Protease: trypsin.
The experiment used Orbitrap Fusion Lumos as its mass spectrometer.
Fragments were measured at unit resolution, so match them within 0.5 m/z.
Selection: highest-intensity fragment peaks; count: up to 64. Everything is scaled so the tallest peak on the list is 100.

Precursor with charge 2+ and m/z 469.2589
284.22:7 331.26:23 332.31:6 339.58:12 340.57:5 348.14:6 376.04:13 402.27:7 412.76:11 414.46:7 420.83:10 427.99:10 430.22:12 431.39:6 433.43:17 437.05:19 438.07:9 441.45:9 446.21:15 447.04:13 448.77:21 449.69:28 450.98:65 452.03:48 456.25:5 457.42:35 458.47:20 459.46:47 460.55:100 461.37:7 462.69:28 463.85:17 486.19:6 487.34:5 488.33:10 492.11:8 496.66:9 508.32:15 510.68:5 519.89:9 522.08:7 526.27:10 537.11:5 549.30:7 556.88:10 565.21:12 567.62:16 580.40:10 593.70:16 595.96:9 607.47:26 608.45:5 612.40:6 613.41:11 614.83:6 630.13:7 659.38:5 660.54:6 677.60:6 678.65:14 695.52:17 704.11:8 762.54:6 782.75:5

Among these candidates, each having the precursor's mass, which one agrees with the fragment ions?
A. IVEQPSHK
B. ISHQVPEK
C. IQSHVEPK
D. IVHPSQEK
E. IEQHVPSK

Result: E, IEQHVPSK.

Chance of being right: 0.99
Explained peaks:
y3	331.26
y4	430.22
precursor-H2O^2	460.55
b4	508.32
y5-H2O	549.30
b5	607.47
b5 iso1	608.45
y6-H2O	677.60
y6	695.52